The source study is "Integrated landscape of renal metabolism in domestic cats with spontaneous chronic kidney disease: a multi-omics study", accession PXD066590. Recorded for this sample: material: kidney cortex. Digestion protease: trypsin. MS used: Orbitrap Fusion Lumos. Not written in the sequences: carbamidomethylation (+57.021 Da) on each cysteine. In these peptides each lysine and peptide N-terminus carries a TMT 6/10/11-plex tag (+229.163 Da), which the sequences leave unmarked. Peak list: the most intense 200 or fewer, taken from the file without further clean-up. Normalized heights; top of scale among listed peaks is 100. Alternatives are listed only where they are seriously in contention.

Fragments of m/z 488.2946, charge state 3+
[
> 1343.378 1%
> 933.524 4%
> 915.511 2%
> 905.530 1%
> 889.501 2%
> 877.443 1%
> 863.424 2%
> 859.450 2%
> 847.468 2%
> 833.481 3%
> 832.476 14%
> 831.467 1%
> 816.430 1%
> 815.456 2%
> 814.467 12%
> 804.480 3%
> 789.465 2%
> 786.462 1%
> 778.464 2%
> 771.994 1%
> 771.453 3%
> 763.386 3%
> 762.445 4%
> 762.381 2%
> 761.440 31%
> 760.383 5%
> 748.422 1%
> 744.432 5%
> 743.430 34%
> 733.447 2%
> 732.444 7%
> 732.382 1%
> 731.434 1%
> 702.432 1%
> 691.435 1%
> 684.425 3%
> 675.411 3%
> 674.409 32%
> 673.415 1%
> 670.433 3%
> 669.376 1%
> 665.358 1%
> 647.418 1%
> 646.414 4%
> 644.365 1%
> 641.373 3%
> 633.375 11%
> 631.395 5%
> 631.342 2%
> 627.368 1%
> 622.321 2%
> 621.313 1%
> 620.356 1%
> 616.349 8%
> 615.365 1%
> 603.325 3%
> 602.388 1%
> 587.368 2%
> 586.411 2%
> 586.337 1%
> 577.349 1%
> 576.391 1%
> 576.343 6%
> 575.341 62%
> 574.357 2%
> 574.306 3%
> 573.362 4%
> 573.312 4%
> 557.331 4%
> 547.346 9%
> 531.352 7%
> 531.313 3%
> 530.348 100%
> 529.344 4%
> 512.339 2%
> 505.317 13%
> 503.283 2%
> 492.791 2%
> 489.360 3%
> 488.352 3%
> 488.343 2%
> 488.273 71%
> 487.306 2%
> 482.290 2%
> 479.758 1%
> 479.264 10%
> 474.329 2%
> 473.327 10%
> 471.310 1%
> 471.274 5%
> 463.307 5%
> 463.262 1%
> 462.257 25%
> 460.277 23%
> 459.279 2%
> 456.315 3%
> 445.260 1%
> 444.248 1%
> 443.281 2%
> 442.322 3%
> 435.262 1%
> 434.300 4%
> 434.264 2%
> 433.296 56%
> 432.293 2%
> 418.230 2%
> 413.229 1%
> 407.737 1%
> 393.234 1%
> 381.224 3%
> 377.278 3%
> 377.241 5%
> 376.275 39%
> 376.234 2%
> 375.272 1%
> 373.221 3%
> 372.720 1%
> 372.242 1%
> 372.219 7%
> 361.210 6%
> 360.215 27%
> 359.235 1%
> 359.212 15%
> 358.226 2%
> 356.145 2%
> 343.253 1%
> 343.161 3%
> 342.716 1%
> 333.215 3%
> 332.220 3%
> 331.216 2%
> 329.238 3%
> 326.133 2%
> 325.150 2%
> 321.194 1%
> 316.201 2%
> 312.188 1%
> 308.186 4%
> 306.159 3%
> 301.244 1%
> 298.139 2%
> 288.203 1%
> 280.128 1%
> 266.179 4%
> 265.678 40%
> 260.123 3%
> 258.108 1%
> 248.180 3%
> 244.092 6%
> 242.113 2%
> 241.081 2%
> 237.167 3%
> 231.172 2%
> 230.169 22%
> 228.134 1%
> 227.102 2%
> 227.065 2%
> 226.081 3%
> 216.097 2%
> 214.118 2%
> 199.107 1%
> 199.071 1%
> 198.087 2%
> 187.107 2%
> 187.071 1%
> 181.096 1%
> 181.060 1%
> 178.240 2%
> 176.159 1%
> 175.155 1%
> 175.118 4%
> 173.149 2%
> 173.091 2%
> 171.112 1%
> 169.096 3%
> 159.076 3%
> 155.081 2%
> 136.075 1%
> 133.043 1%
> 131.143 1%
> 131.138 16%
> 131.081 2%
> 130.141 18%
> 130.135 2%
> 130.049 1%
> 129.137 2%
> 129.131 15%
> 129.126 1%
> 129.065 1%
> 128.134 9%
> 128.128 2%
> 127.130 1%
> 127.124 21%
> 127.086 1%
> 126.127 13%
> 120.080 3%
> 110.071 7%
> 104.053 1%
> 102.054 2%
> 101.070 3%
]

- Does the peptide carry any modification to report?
  No, there is none to report.

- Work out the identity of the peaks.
  * 104.053 = M immonium
* 126.127 = tag reporter
* 127.086 = internal-PG-CO
* 127.124 = tag reporter
* 127.130 = tag reporter
* 128.128 = tag reporter
* 128.134 = tag reporter
* 129.126 = tag reporter
* 129.131 = tag reporter
* 129.137 = tag reporter
* 130.135 = tag reporter
* 130.141 = tag reporter
* 131.081 = internal-SA-CO
* 131.138 = tag reporter
* 131.143 = tag reporter
* 155.081 = internal-PG
* 159.076 = internal-SA
* 169.096 = internal-VS-H2O
* 171.112 = internal-TP-CO
* 173.091 = internal-AT
* 181.096 = internal-TP-H2O
* 187.107 = internal-VS
* 199.107 = internal-TP
* 230.169 = intact tag
* 231.172 = intact tag M+1
* 242.113 = internal-SAT-H2O
* 260.123 = internal-SAT
* 265.678 = y3++
* 266.179 = y3++ M+1
* 316.201 = y4++
* 333.215 = a1
* 342.716 = y5-H2O++
* 361.210 = b1
* 376.275 = y1
* 377.278 = y1 M+1
* 433.296 = y2
* 434.264 = a2
* 434.300 = y2 M+1
* 444.248 = b2-H2O
* 462.257 = b2
* 463.262 = b2 M+1
* 482.290 = parent-H2O+++
* 512.339 = y3-H2O
* 530.348 = y3
* 531.352 = y3 M+1
* 547.346 = a3
* 557.331 = b3-H2O
* 575.341 = b3
* 576.343 = b3 M+1
* 577.349 = b3 M+2
* 631.395 = y4
* 646.414 = a4
* 647.418 = a4 M+1
* 674.409 = b4
* 675.411 = b4 M+1
* 684.425 = y5-H2O
* 702.432 = y5
* 733.447 = a5
* 743.430 = b5-H2O
* 744.432 = b5-H2O M+1
* 761.440 = b5
* 762.445 = b5 M+1
* 771.453 = y6-H2O
* 789.465 = y6
* 804.480 = a6
* 814.467 = b6-H2O
* 832.476 = b6
* 833.481 = b6 M+1
* 905.530 = a7
* 915.511 = b7-H2O
* 933.524 = b7

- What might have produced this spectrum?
  MTLVSATPGK (confidence 99%)

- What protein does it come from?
  Thioesterase domain-containing protein (ACOT13, A0ABI7ZDU6), residues 28 to 37.